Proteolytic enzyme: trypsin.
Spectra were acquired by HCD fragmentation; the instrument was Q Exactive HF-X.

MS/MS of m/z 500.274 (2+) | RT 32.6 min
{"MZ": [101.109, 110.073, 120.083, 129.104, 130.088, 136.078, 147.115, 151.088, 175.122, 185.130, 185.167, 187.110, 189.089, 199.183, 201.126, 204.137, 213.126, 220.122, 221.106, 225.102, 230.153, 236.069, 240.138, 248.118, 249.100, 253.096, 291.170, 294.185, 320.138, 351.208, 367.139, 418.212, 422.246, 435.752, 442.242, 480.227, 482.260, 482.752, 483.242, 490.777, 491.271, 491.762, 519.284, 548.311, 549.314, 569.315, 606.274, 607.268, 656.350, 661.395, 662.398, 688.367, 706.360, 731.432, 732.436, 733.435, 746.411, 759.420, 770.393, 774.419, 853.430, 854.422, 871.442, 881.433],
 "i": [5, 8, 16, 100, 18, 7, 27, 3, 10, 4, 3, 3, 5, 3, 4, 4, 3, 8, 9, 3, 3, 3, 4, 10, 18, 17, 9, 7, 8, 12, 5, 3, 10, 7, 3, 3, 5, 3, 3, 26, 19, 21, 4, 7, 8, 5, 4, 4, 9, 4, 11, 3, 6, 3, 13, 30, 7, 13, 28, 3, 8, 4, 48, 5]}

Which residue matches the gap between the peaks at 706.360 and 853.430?
Taking the difference yields 147.070, in agreement with phenylalanine (F), residue mass 147.068.

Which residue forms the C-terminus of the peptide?
K = lysine.

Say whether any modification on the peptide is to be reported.
No.

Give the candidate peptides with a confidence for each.
1. KTNSFAGFK (almost certain, 99%)

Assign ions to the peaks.
a1 at 101.109, imm(F) at 120.083, y1-H2O at 129.104, y1-NH3 at 130.088, y1 at 147.115, b2-NH3 at 213.126, b2 at 230.153, y2 at 294.185, y3 at 351.208, b8-H2O^2 at 418.212, y4 at 422.246, p-H2O^2 at 491.271, p-NH3^2 at 491.762, y5 at 569.315, y6 at 656.350, b7 at 706.360, y7 at 770.393, b8 at 853.430, y8-NH3 at 854.422, y8 at 871.442

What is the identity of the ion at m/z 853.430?
m/z 853.430 corresponds to b8, i.e. the first 8 residues (KTNSFAGF), charge 1+.

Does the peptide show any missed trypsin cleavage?
Number missed: 1, directly after K1.

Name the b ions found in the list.
b2, b7 and b8.